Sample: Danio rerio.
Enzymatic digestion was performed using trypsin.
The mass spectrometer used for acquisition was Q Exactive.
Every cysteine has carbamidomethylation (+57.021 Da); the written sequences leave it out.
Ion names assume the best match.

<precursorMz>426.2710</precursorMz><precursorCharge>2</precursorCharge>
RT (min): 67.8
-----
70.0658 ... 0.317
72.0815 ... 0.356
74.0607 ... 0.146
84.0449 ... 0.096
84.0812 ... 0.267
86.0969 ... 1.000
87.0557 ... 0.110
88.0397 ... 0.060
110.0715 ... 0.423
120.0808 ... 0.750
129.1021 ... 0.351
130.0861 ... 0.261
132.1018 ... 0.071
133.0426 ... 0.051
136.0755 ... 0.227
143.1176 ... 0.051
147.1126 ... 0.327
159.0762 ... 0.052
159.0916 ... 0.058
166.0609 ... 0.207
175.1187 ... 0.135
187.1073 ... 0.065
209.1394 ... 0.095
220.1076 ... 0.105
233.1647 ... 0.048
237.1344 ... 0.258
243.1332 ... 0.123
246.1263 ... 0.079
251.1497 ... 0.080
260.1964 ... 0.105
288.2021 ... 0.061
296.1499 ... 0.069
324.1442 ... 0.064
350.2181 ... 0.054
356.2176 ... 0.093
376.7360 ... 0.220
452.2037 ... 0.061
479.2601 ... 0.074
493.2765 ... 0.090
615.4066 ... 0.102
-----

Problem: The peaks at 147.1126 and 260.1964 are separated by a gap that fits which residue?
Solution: The residue matching the gap of 113.0838 is leucine or isoleucine (L/I), residue mass 113.0841.

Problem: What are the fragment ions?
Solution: y(1) +K 147.1126; y(2) +L 260.1964; y(5) +LEL 615.4066; y(6)(2+) +H 376.7360; b(2) +VH 237.1344; b(3) +L 350.2181; b(4) +E 479.2601; y(1)-18 129.1021; y(1)-17 130.0861; a(2) 209.1394; internal-LE 243.1332; internal-HL 251.1497; internal-LEL 356.2176; internal-HLEL 493.2765; imm(V) 72.0815; imm(E-18) 84.0449; imm(K-17) 84.0812; imm(L/I) 86.0969; imm(H) 110.0715

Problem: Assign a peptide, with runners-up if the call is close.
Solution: VHLELLK
ID confidence: secure

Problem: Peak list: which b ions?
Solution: b2, b3 and b4.

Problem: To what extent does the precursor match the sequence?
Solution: The m/z should be 426.2711 in theory, so the error is -0.2 ppm.

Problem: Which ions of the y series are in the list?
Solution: y1, y2, y5 and y6.

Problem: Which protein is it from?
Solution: Titin isoform X1 (ttn.1, A0AC58GHJ4), residues 8716 to 8722.